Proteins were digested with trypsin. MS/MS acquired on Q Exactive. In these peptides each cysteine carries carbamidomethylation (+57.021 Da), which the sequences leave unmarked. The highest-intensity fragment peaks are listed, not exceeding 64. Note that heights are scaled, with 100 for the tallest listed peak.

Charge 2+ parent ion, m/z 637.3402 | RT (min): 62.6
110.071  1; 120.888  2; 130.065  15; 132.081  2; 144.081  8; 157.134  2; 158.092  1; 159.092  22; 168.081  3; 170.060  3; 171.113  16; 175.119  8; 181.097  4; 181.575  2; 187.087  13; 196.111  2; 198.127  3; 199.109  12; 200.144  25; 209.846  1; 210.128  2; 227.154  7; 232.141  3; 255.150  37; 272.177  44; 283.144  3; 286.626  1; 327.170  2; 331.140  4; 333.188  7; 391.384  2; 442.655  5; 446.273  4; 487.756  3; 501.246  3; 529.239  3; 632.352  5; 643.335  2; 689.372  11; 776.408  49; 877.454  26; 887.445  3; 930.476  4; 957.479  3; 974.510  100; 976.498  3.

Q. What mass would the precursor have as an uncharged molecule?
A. In daltons, 1272.666, from (m/z − 1.00728) × 2.

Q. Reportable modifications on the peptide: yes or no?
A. None.

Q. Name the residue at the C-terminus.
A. Residue: arginine (R).

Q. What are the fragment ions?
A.
* 158.092 = y1-NH3
* 159.092 = imm W
* 171.113 = int(PT-CO)
* 175.119 = y1
* 181.097 = int(PT-H2O)
* 199.109 = int(PT)
* 232.141 = y2
* 272.177 = a2
* 331.140 = int(SGW)
* 333.188 = y3
* 446.273 = y4
* 487.756 = y9^2+
* 529.239 = int(PTSGW)
* 632.352 = y5
* 689.372 = y6
* 776.408 = y7
* 877.454 = y8
* 957.479 = y9-NH3
* 974.510 = y9

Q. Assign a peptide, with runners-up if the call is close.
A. WLPTSGWITGR, high, 99%